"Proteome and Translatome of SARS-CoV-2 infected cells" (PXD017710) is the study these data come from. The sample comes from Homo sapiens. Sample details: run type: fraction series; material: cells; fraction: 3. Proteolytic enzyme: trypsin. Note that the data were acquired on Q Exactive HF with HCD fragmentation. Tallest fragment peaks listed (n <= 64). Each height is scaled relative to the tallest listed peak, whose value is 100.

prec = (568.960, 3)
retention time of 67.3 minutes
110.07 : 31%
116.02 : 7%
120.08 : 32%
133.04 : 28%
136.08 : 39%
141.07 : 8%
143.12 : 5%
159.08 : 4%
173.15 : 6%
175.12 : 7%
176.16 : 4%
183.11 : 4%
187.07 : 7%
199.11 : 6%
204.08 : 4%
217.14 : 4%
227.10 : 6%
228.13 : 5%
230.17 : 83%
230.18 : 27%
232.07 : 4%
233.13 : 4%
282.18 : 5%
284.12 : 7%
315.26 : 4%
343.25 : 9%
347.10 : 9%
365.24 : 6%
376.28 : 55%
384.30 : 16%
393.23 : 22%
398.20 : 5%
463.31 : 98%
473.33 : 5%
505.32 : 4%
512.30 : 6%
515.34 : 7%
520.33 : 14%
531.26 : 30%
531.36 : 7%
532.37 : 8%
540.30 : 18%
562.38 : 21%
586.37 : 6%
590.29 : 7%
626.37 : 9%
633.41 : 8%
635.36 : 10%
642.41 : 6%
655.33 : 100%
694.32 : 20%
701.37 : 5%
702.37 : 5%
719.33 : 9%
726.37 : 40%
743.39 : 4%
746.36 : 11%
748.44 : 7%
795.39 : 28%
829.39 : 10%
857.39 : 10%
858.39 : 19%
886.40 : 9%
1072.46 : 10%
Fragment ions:
y1 +K[TMT6plex] 376.28
y2 +S 463.31
y3 +V 562.38
y4 +A 633.41
y5 +D 748.44
b1 +[TMT6plex]-Y 393.23
b2 +F 540.30
b3 +D 655.33
b4 +A 726.37
b5 +C[Carbamidomethyl] 886.40
b7 +AD 1072.46
a1 365.24
a2 512.30
int(DA-CO) 159.08
int(DA) 187.07
int(AC[Carbamidomethyl]-CO) 204.08
int(AC[Carbamidomethyl]) 232.07
int(DAC[Carbamidomethyl]) 347.10
immonium F 120.08
immonium C(cam) 133.04
immonium Y 136.08
cleaved tag 230.17
Interpretation: [TMT6plex]-YFDAC[Carbamidomethyl]ADAVSK[TMT6plex] (prob. 99%)
Theoretical neutral mass: 1703.8595 Da | Share of listed intensity explained: 60% | Backbone bonds with an ion: 10 of 10